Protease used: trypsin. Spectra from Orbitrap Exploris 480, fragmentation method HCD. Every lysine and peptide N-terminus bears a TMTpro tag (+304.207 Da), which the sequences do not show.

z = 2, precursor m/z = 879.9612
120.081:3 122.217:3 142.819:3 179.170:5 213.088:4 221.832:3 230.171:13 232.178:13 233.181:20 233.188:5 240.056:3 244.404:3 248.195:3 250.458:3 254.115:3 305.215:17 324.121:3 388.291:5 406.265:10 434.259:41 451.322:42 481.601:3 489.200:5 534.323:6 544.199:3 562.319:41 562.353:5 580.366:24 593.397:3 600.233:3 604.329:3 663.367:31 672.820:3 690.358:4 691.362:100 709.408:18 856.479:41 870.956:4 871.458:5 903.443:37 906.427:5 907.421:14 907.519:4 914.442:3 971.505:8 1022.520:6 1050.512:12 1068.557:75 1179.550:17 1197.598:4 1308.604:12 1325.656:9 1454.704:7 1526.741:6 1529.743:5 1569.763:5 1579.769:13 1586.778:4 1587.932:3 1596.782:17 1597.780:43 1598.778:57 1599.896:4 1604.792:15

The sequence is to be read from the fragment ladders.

Neutral mass 1757.908 Da (precursor m/z 879.9612, 2+).

Stepping through the y ions from the C-terminus, beginning from water plus a proton (19.018):
y1 451.322: +432.304 = K(+304.21)
y2 580.366: +129.044 = E
y3 709.408: +129.042 = E
y4 856.479: +147.071 = F
y5 971.505: +115.026 = D
y6 1068.557: +97.052 = P
y7 1197.598: +129.041 = E
y8 1325.656: +128.058 = Q
Remaining mass between the last y ion and MH+: 433.26 = E with the terminal +304.21

b ions, from the N-terminus, starting at a proton (1.007):
b1 434.259: +433.252 = E with the terminal +304.21
b2 562.319: +128.060 = Q
b3 691.362: +129.043 = E
b5 903.443: +212.081 = a gap (could be D + P, in either order)
b6 1050.512: +147.069 = F
b7 1179.550: +129.038 = E
b8 1308.604: +129.054 = E
MH+ less water exceeds the last b ion by 432.30, corresponding to K(+304.21)

The matched sequence, EQEPDFEEK, has a theoretical mass of 1757.897 Da.

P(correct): 99%
What each peak is:
b3: 691.362
y6: 1068.557
y1: 451.322
b1: 434.259
b2: 562.319
y4: 856.479
b5: 903.443
a3: 663.367
y2: 580.366
y3: 709.408
cleaved tag: 305.215
b7: 1179.550
b8: 1308.604
b6: 1050.512
a1: 406.265
y8: 1325.656
y5: 971.505
a6: 1022.520
a2: 534.323
precursor-H2O 2+ iso1: 871.458
internal-EPDF: 489.200
y2-H2O: 562.353
precursor-H2O 2+: 870.956
internal-PD: 213.088
y7: 1197.598
imm(F): 120.081